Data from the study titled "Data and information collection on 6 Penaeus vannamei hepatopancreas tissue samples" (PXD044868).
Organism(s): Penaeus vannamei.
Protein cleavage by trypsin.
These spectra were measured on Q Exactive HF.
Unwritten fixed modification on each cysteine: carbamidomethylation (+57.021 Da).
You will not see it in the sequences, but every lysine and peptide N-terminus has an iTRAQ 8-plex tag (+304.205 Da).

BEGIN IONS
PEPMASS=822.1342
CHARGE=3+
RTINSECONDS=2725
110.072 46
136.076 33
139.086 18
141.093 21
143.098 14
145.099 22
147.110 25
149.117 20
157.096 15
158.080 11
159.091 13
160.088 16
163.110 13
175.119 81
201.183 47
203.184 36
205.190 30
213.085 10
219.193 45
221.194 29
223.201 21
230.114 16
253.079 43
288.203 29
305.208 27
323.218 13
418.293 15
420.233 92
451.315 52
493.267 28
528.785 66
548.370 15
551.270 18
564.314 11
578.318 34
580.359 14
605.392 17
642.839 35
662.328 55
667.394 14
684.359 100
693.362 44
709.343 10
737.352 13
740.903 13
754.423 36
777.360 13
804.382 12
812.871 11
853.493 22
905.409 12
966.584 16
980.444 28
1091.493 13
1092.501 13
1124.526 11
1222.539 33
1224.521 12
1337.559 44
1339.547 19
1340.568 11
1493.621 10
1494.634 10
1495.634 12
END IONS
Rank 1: LSVHDEAVETILVSSEK
Posterior probability: 0.99
Chemical formula: C94[13C]14H182N26[15N]2O36
Precursor error: +5.1 ppm
Cleavages seen: 12 of 16
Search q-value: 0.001
Fragment assignments: {"y(1)": 451.315, "y(2)": 580.359, "y(3)": 667.394, "y(4)": 754.423, "y(5)": 853.493, "y(6)": 966.584, "b(1)": 418.293, "b(6)^2": 493.267, "b(7)^2": 528.785, "b(8)^2": 578.318, "b(9)^2": 642.839, "b(10)^2": 693.362, "b(10)-H2O^2": 684.359, "b(11)-H2O^2": 740.903, "immonium H": 110.072}